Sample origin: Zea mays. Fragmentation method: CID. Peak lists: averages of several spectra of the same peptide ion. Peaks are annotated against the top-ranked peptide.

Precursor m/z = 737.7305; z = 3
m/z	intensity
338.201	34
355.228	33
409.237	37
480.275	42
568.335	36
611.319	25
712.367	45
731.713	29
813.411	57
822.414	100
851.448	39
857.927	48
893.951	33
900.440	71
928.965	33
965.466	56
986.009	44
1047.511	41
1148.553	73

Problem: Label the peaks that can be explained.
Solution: 338.20 [b3-17] | 355.23 [b3] | 409.24 [b4-17] | 480.28 [b5-17] | 568.34 [b6] | 611.32 [y5] | 712.37 [y6] | 731.71 [prec-18^3+] | 813.41 [y7] | 822.41 [y15^2+] | 851.45 [b9] | 857.93 [y16^2+] | 900.44 [y8] | 928.97 [y18^2+] | 1047.51 [y9] | 1148.55 [y10]

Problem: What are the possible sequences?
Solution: QLLAAAPDALVTFSTTEVAHR
How sure: confident

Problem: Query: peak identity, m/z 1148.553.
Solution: Identity of m/z 1148.553: y10 - the last 10 residues (TFSTTEVAHR), charge 1+.

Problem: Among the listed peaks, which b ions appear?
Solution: b3, b6 and b9.

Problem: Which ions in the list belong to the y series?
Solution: y5, y6, y7, y8, y9, y10, y15, y16 and y18.